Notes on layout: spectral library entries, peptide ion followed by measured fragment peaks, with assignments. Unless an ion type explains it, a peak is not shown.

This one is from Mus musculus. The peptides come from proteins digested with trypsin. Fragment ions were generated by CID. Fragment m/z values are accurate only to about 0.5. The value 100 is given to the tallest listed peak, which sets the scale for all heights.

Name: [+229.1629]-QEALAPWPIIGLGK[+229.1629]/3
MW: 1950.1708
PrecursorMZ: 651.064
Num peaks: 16
376.32 23 y1+
433.30 61 y2+
434.11 4 y2+ iso1
464.01 12 y7++
530.32 7 a3+
546.38 13 y3+
603.52 21 y4+
605.43 10 y9++
618.36 17 b9++
640.85 4 y10++
674.95 40 b10++
703.43 51 b11++
742.49 10 b5+
760.02 100 b12++
788.55 31 b13++
1025.59 15 b7+
Confidence: 99%

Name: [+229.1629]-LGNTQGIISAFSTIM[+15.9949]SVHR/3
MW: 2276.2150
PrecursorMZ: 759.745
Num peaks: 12
514.05 46 b8++
592.92 44 b10++
645.35 59 y5+
666.71 83 b11++
767.98 52 y14++
800.51 74 b6+
859.36 54 y7+
913.45 100 b7+
946.48 56 y8+
1026.62 61 b8+
1052.53 60 b18++
1093.54 62 y9+
Confidence: 99%